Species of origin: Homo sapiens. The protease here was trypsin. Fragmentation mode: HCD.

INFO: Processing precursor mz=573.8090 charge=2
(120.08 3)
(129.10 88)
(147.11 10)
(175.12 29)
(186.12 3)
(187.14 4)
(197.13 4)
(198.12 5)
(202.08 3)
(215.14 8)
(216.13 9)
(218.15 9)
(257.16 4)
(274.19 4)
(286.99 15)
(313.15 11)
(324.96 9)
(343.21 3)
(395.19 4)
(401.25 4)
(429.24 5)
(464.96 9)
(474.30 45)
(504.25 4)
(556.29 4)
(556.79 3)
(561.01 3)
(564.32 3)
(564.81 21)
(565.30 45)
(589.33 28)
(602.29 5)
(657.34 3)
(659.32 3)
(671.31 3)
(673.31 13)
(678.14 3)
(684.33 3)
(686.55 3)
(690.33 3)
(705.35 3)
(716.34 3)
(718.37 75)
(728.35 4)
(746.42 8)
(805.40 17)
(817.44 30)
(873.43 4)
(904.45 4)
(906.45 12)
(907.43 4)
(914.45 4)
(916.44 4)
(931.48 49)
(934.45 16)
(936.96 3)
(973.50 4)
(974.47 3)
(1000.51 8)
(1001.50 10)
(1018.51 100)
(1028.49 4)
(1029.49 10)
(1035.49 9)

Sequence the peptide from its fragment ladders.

The precursor has m/z 573.8090 and charge 2+, which gives a neutral mass of 1145.603 Da.

The y series is read from the C-terminus and starts from water plus a proton (19.018):
y1 175.12: +156.10 = R
y2 274.19: +99.07 = V
y4 474.30: +200.11 = a gap consistent with L/I + S, or T + V
y5 589.33: +115.03 = D
y6 718.37: +129.04 = E
y7 817.44: +99.07 = V
y8 931.48: +114.04 = N
y9 1018.51: +87.03 = S
From the last y ion up to MH+: 128.10 = K

b ladder (N-terminus first), start = proton (1.007):
b2 216.13: +215.12 = a gap consistent with K + S
b4 429.24: +213.11 = a gap consistent with G + R, or N + V
b6 673.31: +244.07 = a gap consistent with D + E, or M(+15.99) + P
b8 873.43: +200.12 = a gap consistent with L/I + S, or T + V
Delta mass, final b ion to full peptide (MH+ minus water): 255.17 = a gap consistent with R + V

Reading, N- to C-terminus: KSNVED<gap 200.12>VR (unresolved stretches are given as masses).

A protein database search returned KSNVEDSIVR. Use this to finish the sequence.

200.12: SI, 200.116 by calculation
Its calculated mass is 1145.604 Da, and the precursor gives 1145.603.

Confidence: secure, 99%
Peaks accounted for: y1 (175.12); b2-18 (198.12); int(SN) (202.08); b2 (216.13); y2-17 (257.16); y2 (274.19); b3-17 (313.15); a4 (401.25); b4 (429.24); y4 (474.30); p-17^2+ (565.30); y5 (589.33); b6 (673.31); y6 (718.37); y7 (817.44); b8 (873.43); y8-17 (914.45); y8 (931.48); y9-18 (1000.51); y9 (1018.51)